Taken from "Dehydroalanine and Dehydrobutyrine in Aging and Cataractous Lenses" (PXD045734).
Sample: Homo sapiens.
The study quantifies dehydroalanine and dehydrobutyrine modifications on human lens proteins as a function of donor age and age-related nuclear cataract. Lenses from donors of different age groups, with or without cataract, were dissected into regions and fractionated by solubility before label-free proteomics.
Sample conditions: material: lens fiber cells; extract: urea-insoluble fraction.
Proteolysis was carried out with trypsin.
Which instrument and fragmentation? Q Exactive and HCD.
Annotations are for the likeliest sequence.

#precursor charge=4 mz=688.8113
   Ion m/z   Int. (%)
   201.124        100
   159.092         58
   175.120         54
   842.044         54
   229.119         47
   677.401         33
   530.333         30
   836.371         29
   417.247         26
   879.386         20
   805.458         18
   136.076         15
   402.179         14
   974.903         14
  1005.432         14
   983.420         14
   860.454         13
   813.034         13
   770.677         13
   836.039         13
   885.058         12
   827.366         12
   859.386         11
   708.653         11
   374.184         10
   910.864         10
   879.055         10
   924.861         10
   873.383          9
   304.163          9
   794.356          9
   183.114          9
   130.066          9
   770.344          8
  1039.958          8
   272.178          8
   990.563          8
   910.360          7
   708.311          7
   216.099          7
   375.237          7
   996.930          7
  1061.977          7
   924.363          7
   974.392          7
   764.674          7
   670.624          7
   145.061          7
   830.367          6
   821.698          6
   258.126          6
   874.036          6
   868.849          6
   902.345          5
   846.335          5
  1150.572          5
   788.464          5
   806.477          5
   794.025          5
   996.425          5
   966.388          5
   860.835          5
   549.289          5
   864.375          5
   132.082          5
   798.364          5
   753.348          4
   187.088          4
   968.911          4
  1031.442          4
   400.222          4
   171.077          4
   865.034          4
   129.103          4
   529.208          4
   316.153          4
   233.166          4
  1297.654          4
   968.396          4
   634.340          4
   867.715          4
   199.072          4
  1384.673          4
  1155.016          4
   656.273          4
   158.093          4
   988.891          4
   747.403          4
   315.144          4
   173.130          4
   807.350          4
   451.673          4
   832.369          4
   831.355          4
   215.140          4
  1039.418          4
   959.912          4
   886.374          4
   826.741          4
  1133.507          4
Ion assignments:
Imm-Y: 136.076
internal SG: 145.061
y1-NH3: 158.093
Imm-W: 159.092
y1: 175.120
a2: 201.124
internal SGA: 216.099
b2: 229.119
internal AW: 258.126
y2: 304.163
b3: 316.153
y3-NH3: 400.222
internal SGAW: 402.179
y3: 417.247
y4: 530.333
y16^3+: 670.624
y5: 677.401
y18^3+: 770.344
y18^3+ M+1: 770.677
y19^3+: 794.025
y19^3+ M+1: 794.356
y6: 805.458
y20^3+: 813.034
y21^3+: 842.044
y22^3+: 885.058
b16^2+: 910.360
b16^2+ M+1: 910.864
b17^2+: 974.392
y16-H2O^2+: 996.425
y16-H2O^2+ M+1: 996.930
y16^2+: 1005.432
y17^2+: 1061.977
y9: 1150.572
y18^2+: 1155.016
y11: 1384.673
ID: VESGAWIGYEHTSFC[Carbamidomethyl]GQQFILER + a calcium ion in place of two protons (+37.947 Da) (site open) - 0.90
From protein: Beta-crystallin A3 (CRYBA1, P05813) | Residues: 68-90 | Organism: Homo sapiens